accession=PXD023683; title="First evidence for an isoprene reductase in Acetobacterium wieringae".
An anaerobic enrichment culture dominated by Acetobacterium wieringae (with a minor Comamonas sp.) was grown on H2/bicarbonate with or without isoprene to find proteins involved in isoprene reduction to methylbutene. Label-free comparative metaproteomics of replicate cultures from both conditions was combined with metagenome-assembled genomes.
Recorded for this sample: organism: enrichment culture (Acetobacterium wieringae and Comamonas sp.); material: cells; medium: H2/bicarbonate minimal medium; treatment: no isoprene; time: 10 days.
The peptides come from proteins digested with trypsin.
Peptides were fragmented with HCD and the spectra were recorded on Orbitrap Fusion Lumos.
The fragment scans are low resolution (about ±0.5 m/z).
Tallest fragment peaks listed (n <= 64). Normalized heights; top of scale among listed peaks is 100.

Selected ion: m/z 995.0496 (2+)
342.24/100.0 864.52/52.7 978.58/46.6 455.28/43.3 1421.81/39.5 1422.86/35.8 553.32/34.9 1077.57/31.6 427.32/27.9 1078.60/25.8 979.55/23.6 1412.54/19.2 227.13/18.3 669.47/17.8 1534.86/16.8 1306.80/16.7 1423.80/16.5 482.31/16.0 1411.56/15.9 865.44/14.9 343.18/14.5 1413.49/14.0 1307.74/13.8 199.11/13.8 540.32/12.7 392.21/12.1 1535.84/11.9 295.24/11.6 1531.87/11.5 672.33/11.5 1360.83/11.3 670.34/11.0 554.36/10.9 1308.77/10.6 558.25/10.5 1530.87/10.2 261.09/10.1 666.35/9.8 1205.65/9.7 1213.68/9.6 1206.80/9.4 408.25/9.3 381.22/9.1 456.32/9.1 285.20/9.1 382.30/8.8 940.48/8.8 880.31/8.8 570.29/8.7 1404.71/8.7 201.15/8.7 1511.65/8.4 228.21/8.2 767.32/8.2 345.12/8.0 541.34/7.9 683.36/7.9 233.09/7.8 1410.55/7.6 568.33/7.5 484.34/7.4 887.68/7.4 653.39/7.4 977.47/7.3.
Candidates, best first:
1. LLDLIDTQVNPTIATYAK - 0.99
Calculated mass: 1988.0830 Da
Intensity explained: 66%
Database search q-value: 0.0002
Measured neutral mass: 1988.085 Da
Order not shown by the fragments: Y16-K18
Explained peaks: 381.22 = y3; 482.31 = y4; 553.32 = y5; 666.35 = y6; 767.32 = y7; 864.52 = y8; 978.58 = y9; 1077.57 = y10; 1205.65 = y11; 1306.80 = y12; 1421.81 = y13; 1534.86 = y14; 227.13 = b2; 342.24 = b3; 455.28 = b4; 568.33 = b5; 683.36 = b6; 201.15 = y2-NH3; 1404.71 = y13-NH3; 199.11 = a2; 427.32 = a4; 540.32 = a5; 456.32 = b4 iso1; 554.36 = y5 iso1; 865.44 = y8 iso1; 979.55 = y9 iso1; 1078.60 = y10 iso1; 1307.74 = y12 iso1; 1422.86 = y13 iso1; 1535.84 = y14 iso1